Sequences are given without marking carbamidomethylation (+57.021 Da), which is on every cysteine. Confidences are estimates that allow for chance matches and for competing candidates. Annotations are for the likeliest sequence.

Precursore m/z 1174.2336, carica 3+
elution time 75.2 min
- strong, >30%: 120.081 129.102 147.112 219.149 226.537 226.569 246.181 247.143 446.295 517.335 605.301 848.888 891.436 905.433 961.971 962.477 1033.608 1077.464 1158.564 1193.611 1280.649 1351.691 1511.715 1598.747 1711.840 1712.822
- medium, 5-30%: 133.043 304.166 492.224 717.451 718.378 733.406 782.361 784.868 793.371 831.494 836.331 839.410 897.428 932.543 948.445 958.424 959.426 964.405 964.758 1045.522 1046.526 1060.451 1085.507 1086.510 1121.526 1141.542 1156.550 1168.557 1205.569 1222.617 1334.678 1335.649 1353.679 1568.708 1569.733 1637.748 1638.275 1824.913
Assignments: imm. F (120.081) | y1-H2O (129.102) | imm. C(cam) (133.043) | y1 (147.112) | a2 (219.149) | y2 (246.181) | b2 (247.143) | b3 (304.166) | y4 (446.295) | y5 (517.335) | int. PEHQI (605.301) | y7 (717.451) | b13 2+ (784.868) | y8 (831.494) | b7 (836.331) | b14 2+ (848.888) | b15 2+ (905.433) | y9 (932.543) | b16 2+ (961.971) | b16 2+ isotope (962.477) | y19 2+ (1045.522) | b9-NH3 (1060.451) | b9 (1077.464) | b18 2+ (1085.507) | y21 2+ (1158.564) | parent-NH3 3+ (1168.557) | y11 (1193.611) | b10 (1205.569) | y22 2+ (1222.617) | y12 (1280.649) | y13-NH3 (1334.678) | y13 (1351.691) | y14 (1511.715) | b13 (1568.708) | y15 (1598.747) | b29 2+ (1638.275) | y16 (1711.840) | y17 (1824.913)
Sequence: VFGCNEEQLKPEHQIISCASCTTNSIASIVK
How sure: 99%
Could also be: none close
Mods: only the fixed ones | Precursor mass error: -0.2 ppm | Bond coverage: 21 of 30 | Species: Fervidobacterium pennivorans | Neutral mass: 3519.679 Da | Order not shown by the fragments: V1-F2, C4-E7, Q8-L9, P11-E12, C21-T22, S25-I26, S28-I29

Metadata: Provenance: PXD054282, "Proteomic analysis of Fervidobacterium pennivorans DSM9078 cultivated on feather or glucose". The sample originates from Fervidobacterium pennivorans DSM 9078. Sample conditions: strain: DSM 9078; genome: CP003260. The peptides result from digestion with trypsin. Recorded on Orbitrap Exploris 480.